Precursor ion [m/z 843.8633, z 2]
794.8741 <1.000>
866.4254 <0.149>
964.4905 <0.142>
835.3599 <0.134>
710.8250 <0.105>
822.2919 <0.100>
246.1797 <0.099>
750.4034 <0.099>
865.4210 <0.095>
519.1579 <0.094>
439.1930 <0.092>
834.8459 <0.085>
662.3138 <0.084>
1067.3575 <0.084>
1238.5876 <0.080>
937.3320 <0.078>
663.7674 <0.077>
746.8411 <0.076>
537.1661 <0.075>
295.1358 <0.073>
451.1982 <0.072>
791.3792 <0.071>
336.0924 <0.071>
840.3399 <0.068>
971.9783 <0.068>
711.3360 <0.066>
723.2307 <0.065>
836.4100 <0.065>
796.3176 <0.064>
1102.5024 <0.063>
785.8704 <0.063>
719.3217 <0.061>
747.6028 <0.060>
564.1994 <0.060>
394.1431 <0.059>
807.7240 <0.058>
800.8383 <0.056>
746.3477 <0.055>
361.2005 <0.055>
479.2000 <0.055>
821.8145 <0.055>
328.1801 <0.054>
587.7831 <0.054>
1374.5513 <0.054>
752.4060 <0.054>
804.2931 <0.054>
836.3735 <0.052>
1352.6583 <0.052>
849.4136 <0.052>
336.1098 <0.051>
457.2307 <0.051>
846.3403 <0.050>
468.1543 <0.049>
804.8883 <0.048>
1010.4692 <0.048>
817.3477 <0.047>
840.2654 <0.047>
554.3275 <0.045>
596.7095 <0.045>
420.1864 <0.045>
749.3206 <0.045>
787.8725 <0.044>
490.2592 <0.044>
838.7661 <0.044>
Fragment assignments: y2 246.1797; y3 361.2005; y6 750.4034; y7 865.4210; y8 964.4905; b3 336.0924; b6 537.1661; b8 723.2307; b9 822.2919; b10 937.3320; y4-H2O 490.2592; y14-H3PO4^2 710.8250; y15-H3PO4^2 746.3477; b4-H3PO4 295.1358; b6-H3PO4 439.1930; b6-H2O 519.1579; b9-H2O 804.2931; precursor-H3PO4^2 794.8741; precursor-H2O^2 834.8459; precursor-NH3^2 835.3599
Hits:
1. PAS[+79.9663]GGSGEVDELFDVK	leaning, 80%
2. PASGGS[+79.9663]GEVDELFDVK	doubtful, 15%
Too few site-determining ions to place the modification firmly.
From protein: Coatomer subunit epsilon (COPE, O14579)
Position in protein: 8-23

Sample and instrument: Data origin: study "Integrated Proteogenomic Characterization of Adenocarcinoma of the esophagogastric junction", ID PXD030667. Source organism: Homo sapiens. Cleavage enzyme: trypsin. The measurements were made on autoflex.